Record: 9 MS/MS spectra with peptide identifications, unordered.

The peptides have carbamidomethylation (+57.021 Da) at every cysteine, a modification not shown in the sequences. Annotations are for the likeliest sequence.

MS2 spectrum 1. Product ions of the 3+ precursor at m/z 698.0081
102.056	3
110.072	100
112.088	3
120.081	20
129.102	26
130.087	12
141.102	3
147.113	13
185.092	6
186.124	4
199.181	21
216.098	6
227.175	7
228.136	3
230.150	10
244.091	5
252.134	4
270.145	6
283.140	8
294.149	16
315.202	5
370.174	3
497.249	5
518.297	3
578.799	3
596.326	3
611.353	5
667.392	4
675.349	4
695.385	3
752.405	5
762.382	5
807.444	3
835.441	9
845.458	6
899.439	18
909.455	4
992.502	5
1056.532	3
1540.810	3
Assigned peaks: 147.11 [y1+ +K] | 294.15 [y2+ +M(+15.99)] | 675.35 [y6+] | 762.38 [y7+ +S] | 909.46 [y8+ +F] | 1056.53 [y9+ +F] | 497.25 [b4+] | 596.33 [b5+ +V] | 695.39 [b6+ +V] | 752.41 [b7+ +G] | 899.44 [b8+ +M(+15.99)] | 129.10 [y1-H2O+] | 130.09 [y1-NH3+] | 230.15 [y2-CH4SO+] | 611.35 [y6-CH4SO+] | 845.46 [y8-CH4SO+] | 835.44 [b8-CH4SO+] | 667.39 [a6+] | 185.09 [internal SP] | 216.10 [internal QD-CO] | 244.09 [internal QD] | 283.14 [internal PAN] | 370.17 [internal SPAN] | 110.07 [Imm-H] | 112.09 [Imm-R-NH3] | 120.08 [Imm-F]
Putative peptide: RPQDVVGM(+15.99)HFFSPANVM(+15.99)K
ID confidence: 0.99
Other possibilities: none
Monoisotopic mass: 2091.0030 Da; Intensity explained: 81%; Protein: 3-hydroxyacyl-CoA dehydrogenase (H16_A1526, Q0KBG3); Organism: Cupriavidus necator

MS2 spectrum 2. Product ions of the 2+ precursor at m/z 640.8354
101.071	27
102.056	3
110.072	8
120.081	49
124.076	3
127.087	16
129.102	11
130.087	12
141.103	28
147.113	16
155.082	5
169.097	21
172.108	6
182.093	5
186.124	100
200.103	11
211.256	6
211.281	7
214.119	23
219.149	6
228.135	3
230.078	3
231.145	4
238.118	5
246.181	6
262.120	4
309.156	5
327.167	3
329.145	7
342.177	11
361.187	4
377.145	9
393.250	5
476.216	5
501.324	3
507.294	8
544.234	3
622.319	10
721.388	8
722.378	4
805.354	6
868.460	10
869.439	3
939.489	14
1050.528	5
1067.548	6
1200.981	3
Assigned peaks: 147.11 [y1+ +K] | 246.18 [y2+ +V] | 393.25 [y3+ +F] | 507.29 [y4+ +N] | 622.32 [y5+ +D] | 721.39 [y6+ +V] | 868.46 [y7+ +F] | 939.49 [y8+ +A] | 1067.55 [y9+ +Q] | 214.12 [b2+ +NV] | 342.18 [b3+ +Q] | 129.10 [y1-H2O+] | 130.09 [y1-NH3+] | 1050.53 [y9-NH3+] | 186.12 [a2+] | 172.11 [internal QA-CO] | 200.10 [internal QA] | 228.14 [internal VQ] | 230.08 [internal DN] | 262.12 [internal NF] | 329.15 [internal VDN] | 361.19 [internal NFV] | 377.15 [internal DNF] | 476.22 [internal FVDN] | 101.07 [Imm-Q] | 120.08 [Imm-F]
Putative peptide: NVQAFVDNFVK
ID confidence: 0.99
Other possibilities: none
Monoisotopic mass: 1279.6561 Da; Intensity explained: 72%; Protein: Phasin (PHA-granule associated protein) (phaP3, Q0K9Q2); Organism: Cupriavidus necator

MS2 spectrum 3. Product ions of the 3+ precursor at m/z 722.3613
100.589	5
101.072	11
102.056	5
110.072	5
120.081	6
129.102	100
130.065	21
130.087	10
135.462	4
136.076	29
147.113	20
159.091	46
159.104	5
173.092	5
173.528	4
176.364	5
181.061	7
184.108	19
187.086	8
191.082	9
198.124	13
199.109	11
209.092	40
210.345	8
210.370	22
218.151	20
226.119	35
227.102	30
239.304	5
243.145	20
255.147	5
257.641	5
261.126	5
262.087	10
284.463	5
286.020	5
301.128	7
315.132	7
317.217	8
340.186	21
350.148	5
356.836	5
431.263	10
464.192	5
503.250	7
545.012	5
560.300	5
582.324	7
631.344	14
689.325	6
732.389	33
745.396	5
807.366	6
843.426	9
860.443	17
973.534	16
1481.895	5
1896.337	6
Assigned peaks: 147.11 [y1+ +K] | 218.15 [y2+ +A] | 317.22 [y3+ +V] | 431.26 [y4+ +N] | 560.30 [y5+ +E] | 631.34 [y6+ +A] | 732.39 [y7+ +T] | 860.44 [y8+ +Q] | 973.53 [y9+ +L] | 243.15 [b2+ +NK] | 582.32 [b5+ +PEI] | 745.40 [b6+ +Y] | 129.10 [y1-H2O+] | 130.09 [y1-NH3+] | 843.43 [y8-NH3+] | 226.12 [b2-NH3+] | 315.13 [internal AEN] | 340.19 [internal PEI] | 464.19 [internal YWN] | 503.25 [internal PEIY] | 101.07 [Imm-Q] | 102.06 [Imm-E] | 136.08 [Imm-Y] | 159.09 [Imm-W]
Putative peptide: NKPEIYWNM(+15.99)LQTAENVAK
ID confidence: 0.99
Other possibilities: none
Monoisotopic mass: 2164.0623 Da; Intensity explained: 60%; Protein: Acetyl-CoA C-acyltransferase (H16_A1528, Q0KBG1); Organism: Cupriavidus necator

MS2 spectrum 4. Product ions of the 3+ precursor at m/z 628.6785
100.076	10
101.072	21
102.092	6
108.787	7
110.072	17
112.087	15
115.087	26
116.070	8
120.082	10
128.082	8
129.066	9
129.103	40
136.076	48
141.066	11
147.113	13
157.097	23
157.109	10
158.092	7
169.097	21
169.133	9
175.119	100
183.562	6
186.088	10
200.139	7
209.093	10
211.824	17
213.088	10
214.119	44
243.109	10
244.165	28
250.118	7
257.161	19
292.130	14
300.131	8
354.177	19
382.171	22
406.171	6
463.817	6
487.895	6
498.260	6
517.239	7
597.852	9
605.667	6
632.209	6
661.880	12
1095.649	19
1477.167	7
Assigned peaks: 175.12 [y1+ +R] | 1095.65 [y9+] | 597.85 [y10++ +V] | 661.88 [y11++ +Q] | 157.10 [b2+ +VG] | 214.12 [b3+ +G] | 157.11 [y1-H2O+] | 158.09 [y1-NH3+] | 382.17 [b5-NH3+] | 129.10 [a2+] | 129.07 [internal GA] | 186.09 [internal AN] | 243.11 [internal GAN] | 292.13 [internal YQ] | 300.13 [internal GGAN] | 406.17 [internal NYQ] | 101.07 [Imm-Q] | 112.09 [Imm-R-NH3] | 136.08 [Imm-Y]
Putative peptide: VGGANYQVPVEVRPSRR
ID confidence: 0.90
Other possibilities: none
Monoisotopic mass: 1883.0126 Da; Intensity explained: 58%; Protein: Small ribosomal subunit protein uS7 (rpsG, Q0K610); Organism: Cupriavidus necator

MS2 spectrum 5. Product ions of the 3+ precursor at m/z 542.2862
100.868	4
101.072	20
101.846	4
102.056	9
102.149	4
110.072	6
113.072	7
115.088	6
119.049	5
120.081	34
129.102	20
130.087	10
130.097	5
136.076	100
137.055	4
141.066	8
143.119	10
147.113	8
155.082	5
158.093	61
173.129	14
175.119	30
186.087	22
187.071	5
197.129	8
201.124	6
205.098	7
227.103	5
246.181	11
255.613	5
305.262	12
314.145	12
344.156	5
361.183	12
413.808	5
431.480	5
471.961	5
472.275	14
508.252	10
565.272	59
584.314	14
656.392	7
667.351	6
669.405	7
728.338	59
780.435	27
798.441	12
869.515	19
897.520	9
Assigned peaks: 175.12 [y1+ +R] | 361.18 [y3+ +GE] | 508.25 [y4+ +F] | 565.27 [y5+ +G] | 728.34 [y6+ +Y] | 584.31 [b5+] | 798.44 [b7+ +LT] | 897.52 [b8+ +V] | 158.09 [y1-NH3+] | 344.16 [y3-NH3+] | 780.44 [b7-H2O+] | 869.52 [a8+] | 173.13 [internal TV-CO] | 186.09 [internal QG] | 187.07 [internal GE] | 201.12 [internal TV] | 205.10 [internal GF] | 101.07 [Imm-Q] | 102.06 [Imm-E] | 120.08 [Imm-F] | 136.08 [Imm-Y]
Putative peptide: IREQGLTVYGFGER
ID confidence: 0.99
Other possibilities: none
Monoisotopic mass: 1623.8369 Da; Intensity explained: 72%; Protein: NYN domain-containing protein (H16_A3546, Q0K5W6); Organism: Cupriavidus necator

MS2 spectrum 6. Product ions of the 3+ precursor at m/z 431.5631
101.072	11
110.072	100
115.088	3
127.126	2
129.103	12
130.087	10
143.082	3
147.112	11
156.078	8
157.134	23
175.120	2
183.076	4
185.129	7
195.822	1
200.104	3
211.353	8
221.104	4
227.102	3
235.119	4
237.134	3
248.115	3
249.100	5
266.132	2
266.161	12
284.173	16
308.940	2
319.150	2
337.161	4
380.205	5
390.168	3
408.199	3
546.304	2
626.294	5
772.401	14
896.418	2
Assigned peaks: 147.11 [y1+ +K] | 284.17 [y2+ +H] | 546.30 [y4+ +YV] | 772.40 [y6+ +PE] | 185.13 [b2+ +LA] | 129.10 [y1-H2O+] | 130.09 [y1-NH3+] | 266.16 [y2-H2O+] | 157.13 [a2+] | 115.09 [internal AA-CO] | 143.08 [internal AA] | 200.10 [internal AQ] | 227.10 [internal PE] | 235.12 [internal HP] | 237.13 [internal VH] | 337.16 [internal AQH] | 390.17 [internal PEY] | 408.20 [internal AAQH] | 626.29 [internal PEYVH] | 101.07 [Imm-Q] | 110.07 [Imm-H]
Putative peptide: LAAQHPEYVHK
ID confidence: 0.99
Other possibilities: none
Monoisotopic mass: 1291.6673 Da; Intensity explained: 84%; Protein: C-type cytochrome (H16_A3451, Q0K652); Organism: Cupriavidus necator

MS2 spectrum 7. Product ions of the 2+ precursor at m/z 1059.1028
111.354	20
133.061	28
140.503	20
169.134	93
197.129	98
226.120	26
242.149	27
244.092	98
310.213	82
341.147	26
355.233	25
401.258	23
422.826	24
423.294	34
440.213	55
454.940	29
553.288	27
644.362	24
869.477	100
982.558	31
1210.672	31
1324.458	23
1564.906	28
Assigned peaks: 644.36 [y6+] | 869.48 [y8+ +PQ] | 982.56 [y9+ +L] | 1210.67 [y11+ +LD] | 1564.91 [y14+ +LQL] | 244.09 [b2+ +DQ] | 341.15 [b3+ +P] | 440.21 [b4+ +V] | 553.29 [b5+ +I] | 169.13 [internal PV-CO] | 197.13 [internal PV] | 226.12 [internal QP] | 242.15 [internal LQ] | 310.21 [internal PVI] | 355.23 [internal ILQ] | 423.29 [internal PVIL]
Putative peptide: DQPVILQLLDLPQAQQAVK
ID confidence: 0.90
Other possibilities: none
Monoisotopic mass: 2116.1892 Da; Intensity explained: 83%; Protein: Malate dehydrogenase (mdh, Q0K8F5); Organism: Cupriavidus necator

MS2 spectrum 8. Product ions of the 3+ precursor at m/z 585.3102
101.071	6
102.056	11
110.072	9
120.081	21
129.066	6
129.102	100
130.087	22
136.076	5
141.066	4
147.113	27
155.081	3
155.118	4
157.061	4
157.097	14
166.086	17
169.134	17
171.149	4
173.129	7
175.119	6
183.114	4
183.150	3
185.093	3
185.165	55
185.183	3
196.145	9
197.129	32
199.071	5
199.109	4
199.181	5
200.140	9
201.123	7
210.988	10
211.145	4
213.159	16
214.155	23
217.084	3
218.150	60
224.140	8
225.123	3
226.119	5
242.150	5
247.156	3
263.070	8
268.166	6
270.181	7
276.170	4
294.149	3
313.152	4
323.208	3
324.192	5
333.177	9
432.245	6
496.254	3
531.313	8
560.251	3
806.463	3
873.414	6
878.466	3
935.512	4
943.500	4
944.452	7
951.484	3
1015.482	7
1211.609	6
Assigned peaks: 147.11 [y1+ +K] | 294.15 [y2+ +M(+15.99)] | 560.25 [y4+ +HE] | 873.41 [y7+ +AEL] | 944.45 [y8+ +A] | 1015.48 [y9+ +A] | 1211.61 [y11+ +PV] | 213.16 [b2+ +LV] | 270.18 [b3+ +G] | 129.10 [y1-H2O+] | 130.09 [y1-NH3+] | 496.25 [y4-CH4SO+] | 951.48 [y9-CH4SO+] | 185.17 [a2+] | 242.15 [internal VAA] | 268.17 [internal PVA] | 102.06 [Imm-E] | 110.07 [Imm-H]
Putative peptide: LVGVSSPVAAAELHEM(+15.99)K
ID confidence: 0.99
Other possibilities: none
Monoisotopic mass: 1752.9080 Da; Intensity explained: 44%; Protein: Copper chaperone PCu(A)C (H16_A0204, Q0KF65); Organism: Cupriavidus necator

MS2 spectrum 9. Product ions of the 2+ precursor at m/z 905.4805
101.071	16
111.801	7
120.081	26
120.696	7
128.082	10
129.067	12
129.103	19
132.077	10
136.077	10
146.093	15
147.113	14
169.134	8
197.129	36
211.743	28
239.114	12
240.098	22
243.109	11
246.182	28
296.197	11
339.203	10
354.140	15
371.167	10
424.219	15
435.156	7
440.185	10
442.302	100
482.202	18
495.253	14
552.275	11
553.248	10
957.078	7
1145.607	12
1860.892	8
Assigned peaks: 147.11 [y1+ +K] | 246.18 [y2+ +V] | 442.30 [y4+ +PV] | 371.17 [b3+ +QQN] | 129.10 [y1-H2O+] | 239.11 [b2-H2O+] | 240.10 [b2-NH3+] | 354.14 [b3-NH3+] | 482.20 [b4-NH3+] | 101.07 [a1+] | 169.13 [internal VP-CO] | 197.13 [internal VP] | 243.11 [internal QN] | 296.20 [internal VPV] | 120.08 [Imm-F] | 136.08 [Imm-Y]
Putative peptide: QQNQAFYEFLVPVVK
ID confidence: 0.90
Other possibilities: none
Monoisotopic mass: 1808.9461 Da; Intensity explained: 65%; Protein: 3-methylmercaptopropionyl-CoA dehydrogenase (H16_A0816, Q0KDF8); Organism: Cupriavidus necator

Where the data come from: The sample material stems from Cupriavidus necator H16. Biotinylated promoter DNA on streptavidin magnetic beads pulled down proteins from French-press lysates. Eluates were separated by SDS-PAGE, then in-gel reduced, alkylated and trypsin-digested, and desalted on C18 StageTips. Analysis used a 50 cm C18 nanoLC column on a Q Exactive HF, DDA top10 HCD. The digestion used trypsin. Measurements were performed with Q Exactive HF as the instrument. Where isotope peaks gave a fragment's charge, it was converted to its singly charged m/z.